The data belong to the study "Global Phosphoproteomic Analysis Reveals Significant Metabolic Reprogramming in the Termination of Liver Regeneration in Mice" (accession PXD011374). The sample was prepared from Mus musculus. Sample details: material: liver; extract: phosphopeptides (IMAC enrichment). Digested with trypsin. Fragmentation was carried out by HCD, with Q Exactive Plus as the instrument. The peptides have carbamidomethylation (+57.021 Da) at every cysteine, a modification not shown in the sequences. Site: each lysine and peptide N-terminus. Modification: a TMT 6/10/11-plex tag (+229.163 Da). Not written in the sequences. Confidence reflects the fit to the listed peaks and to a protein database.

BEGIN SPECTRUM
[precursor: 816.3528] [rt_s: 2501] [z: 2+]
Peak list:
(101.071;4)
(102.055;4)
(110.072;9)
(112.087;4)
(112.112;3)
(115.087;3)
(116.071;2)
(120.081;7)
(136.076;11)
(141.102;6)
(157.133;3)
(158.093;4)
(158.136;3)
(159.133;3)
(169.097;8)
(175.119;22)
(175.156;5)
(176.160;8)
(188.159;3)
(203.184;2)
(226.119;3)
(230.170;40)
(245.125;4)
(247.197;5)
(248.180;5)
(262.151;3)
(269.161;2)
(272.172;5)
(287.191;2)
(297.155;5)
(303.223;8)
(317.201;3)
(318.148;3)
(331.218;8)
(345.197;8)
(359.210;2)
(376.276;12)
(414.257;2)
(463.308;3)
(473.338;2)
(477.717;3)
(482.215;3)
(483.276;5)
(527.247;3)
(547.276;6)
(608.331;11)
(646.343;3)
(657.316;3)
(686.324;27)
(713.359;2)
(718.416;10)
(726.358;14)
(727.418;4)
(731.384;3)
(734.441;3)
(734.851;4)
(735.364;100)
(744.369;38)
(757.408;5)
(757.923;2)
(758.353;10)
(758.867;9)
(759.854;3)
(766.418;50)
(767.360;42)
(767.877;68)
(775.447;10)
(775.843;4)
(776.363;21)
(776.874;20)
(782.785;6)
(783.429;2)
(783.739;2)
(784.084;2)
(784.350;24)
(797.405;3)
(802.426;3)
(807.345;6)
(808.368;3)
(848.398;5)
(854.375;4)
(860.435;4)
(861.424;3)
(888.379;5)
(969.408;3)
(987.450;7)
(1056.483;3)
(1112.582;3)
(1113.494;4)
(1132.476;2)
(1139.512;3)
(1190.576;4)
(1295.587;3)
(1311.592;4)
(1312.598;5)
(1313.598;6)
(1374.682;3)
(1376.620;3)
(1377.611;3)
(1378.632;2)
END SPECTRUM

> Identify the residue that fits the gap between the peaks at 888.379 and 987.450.
With a residue mass of 99.068, valine (V) matches the gap of 99.071.

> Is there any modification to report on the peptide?
Yes, modified as follows: oxidation on M2 and phosphorylation on S3.

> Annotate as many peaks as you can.
y1 +R (175.119) | y2 +S (262.151) | y5 +FNY (686.324) | y7 +SD (888.379) | y8 +V (987.450) | b1 +T (331.218) | y1-NH3 (158.093) | y2-NH3 (245.125) | y9-H3PO4 (1056.483) | b2-CH4SO (414.257) | b3-H3PO4 (547.276) | b4-H3PO4 (646.343) | b6-H3PO4 (848.398) | a1 (303.223) | parent-H3PO4^2+ (767.360) | parent-CH4SO^2+ (784.350) | parent-H2O^2+ (807.345) | imm R-NH3 (112.087) | imm F (120.081) | imm Y (136.076) | whole tag (230.170)

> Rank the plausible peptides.
TM[Oxidation]S[Phospho]VSDFNYSR
Chance of being right: 99%
Other candidates: none in contention

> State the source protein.
Erbin (Erbin, Q80TH2), residues 1148 to 1158.

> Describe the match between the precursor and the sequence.
Calculation gives m/z 816.3523, hence an error of +0.6 ppm.

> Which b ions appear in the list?
b1.

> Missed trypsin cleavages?
Missed cleavages: none.